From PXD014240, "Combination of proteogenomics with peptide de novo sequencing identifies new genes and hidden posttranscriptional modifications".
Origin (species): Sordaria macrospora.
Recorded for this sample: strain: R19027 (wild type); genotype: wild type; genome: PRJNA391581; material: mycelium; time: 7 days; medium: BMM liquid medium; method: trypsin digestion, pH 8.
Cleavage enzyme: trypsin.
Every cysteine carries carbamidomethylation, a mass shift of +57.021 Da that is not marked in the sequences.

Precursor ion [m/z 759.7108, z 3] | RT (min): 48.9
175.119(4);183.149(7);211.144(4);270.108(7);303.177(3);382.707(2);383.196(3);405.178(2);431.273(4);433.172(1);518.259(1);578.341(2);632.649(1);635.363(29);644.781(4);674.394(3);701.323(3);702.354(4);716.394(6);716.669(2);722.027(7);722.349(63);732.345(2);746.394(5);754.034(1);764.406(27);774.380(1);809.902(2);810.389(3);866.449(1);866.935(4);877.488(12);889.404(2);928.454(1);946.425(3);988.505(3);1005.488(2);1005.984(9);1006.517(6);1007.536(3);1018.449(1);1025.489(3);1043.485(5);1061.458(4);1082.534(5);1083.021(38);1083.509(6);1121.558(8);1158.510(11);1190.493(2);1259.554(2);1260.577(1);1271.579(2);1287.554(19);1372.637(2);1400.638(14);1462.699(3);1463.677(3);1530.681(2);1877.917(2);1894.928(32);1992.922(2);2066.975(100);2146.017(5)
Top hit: LPGDYLRPEDDEIEGFKQR
P(correct): 0.99
Alternative assignments: nothing close
Modifications: none; Chemical formula: C100H153N27O34; Monoisotopic mass: 2276.1073 Da; Precursor mass error: +1.4 ppm; Cleavages seen: 16 of 18; Taxon: Sordaria macrospora; Order taken from the database: P8-D10
Explained peaks:
mz,ion
175.119,y1
303.177,y2
431.273,y3
578.341,y4
635.363,y5
764.406,y6
382.707,y6²⁺
877.488,y7
1006.517,y8
1121.558,y9
1462.699,y12
809.902,y13²⁺
866.449,y14²⁺
1894.928,y15
1005.488,y16²⁺
2066.975,y17
1082.534,y18²⁺
211.144,b2
383.196,b4
1271.579,b11
1400.638,b12
746.394,y6-H2O
1877.917,y15-NH3
1992.922,y16-NH3
1025.489,y17-NH3²⁺
2146.017,y18-H2O
1043.485,b18-NH3²⁺
183.149,a2
1372.637,a12
754.034,p-NH3³⁺
270.108,PGD internal
433.172,PGDY internal
702.354,PGDYLR internal